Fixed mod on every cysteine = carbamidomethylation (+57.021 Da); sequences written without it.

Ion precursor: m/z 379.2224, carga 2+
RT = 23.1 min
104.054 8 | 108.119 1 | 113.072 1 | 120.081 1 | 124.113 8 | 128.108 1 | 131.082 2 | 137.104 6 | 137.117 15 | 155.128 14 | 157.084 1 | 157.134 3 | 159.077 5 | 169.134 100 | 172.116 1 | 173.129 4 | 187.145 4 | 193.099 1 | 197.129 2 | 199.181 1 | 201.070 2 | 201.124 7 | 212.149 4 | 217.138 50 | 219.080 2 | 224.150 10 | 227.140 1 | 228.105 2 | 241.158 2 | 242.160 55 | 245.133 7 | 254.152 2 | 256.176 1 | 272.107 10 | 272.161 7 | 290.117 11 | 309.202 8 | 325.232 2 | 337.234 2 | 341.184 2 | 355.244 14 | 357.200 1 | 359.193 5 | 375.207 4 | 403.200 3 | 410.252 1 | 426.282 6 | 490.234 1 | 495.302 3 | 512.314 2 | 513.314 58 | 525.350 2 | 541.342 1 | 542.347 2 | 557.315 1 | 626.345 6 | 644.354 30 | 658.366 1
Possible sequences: {"LMSAISK[Label:13C(6)15N(2)]": "very high"}
Modifications: a heavy SILAC label on K7; Chemical formula: C26[13C]6H60N6[15N]2O10S; Monoisotopic mass: 756.4295 Da; Precursor mass error: +1.0 ppm; Bonds covered: 6 of 6; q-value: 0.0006; Protein: Fatty acid synthase (FASN, P49327); Protein positions: 1872-1878; Protein's organism: Homo sapiens; Order taken from the database: none
Interpreted peaks: 104.05 imm(M); 131.08 internal-SA-CO; 137.12 y1-H2O; 155.13 y1; 159.08 internal-SA; 173.13 internal-IS-CO; 201.07 internal-MS-H2O; 201.12 internal-IS; 217.14 a2; 219.08 internal-MS; 224.15 y2-H2O; 242.16 y2; 245.13 b2; 254.15 internal-SAI-H2O; 272.11 internal-MSA-H2O; 272.16 internal-SAI; 290.12 internal-MSA; 337.23 y3-H2O; 355.24 y3; 359.19 internal-SAIS; 375.21 a4; 403.20 b4; 426.28 y4; 495.30 y5-H2O; 513.31 y5; 626.35 y6-H2O; 644.35 y6

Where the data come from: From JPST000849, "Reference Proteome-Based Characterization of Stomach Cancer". The origin of the sample is Homo sapiens. The sample: strain: SNU-5; material: cells; health: stomach cancer; fraction: fraction 7. The protease here was trypsin. Fragmentation was carried out by HCD, with Q Exactive as the instrument.